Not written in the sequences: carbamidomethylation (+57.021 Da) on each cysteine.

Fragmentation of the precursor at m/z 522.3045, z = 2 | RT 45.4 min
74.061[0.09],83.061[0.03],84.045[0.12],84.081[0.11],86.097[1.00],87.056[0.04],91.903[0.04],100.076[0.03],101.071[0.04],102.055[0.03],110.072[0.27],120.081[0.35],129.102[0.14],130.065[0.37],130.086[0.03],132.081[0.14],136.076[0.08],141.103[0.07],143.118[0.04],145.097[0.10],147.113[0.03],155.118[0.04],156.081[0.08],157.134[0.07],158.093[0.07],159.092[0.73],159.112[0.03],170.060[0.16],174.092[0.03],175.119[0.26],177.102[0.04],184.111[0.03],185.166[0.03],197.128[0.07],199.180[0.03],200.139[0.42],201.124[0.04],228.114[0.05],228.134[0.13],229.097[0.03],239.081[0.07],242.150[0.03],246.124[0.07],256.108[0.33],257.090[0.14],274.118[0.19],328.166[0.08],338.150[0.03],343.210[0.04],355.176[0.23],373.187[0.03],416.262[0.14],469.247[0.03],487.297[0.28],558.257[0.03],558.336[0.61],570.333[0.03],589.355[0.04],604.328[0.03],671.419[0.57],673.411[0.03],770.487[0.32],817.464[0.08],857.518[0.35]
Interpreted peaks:
- y1 +R, 175.119
- y4 +AGL, 416.262
- y5 +A, 487.297
- y6 +A, 558.336
- y7 +L, 671.419
- y8 +V, 770.487
- y9 +S, 857.518
- b2 +WS, 274.118
- b3 +V, 373.187
- y1-NH3, 158.093
- b2-H2O, 256.108
- b3-H2O, 355.176
- a2, 246.124
- AGL internal, 242.150
- imm(L/I), 86.097
- imm(W), 159.092
Putative peptide: WSVLAAAGLR
ID confidence: 0.99
Elemental formula: C48H78N14O12
Monoisotopic mass: 1042.5924 Da
Precursor mass error: +2.0 ppm
Bonds covered: 7 of 9
Protein's organism: Homo sapiens
Precursor neutral mass: 1042.594 Da
Order not fixed by the main ion series: A7-L9

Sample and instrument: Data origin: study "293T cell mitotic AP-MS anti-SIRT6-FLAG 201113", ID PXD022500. The sample analysed here came from Homo sapiens. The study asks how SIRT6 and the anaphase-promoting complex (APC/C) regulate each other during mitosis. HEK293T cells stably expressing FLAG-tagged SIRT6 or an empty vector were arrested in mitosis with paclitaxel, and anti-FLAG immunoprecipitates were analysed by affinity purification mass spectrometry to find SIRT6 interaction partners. Sample conditions: strain: HEK293T; material: cells; treatment: paclitaxel (mitotic arrest); time: mitosis; medium: DMEM with 10% fetal bovine serum; extract: anti-FLAG immunoprecipitation, in-gel digest. Digestion protease: trypsin. For these measurements the instrument was Q Exactive HF and fragmentation was done by HCD.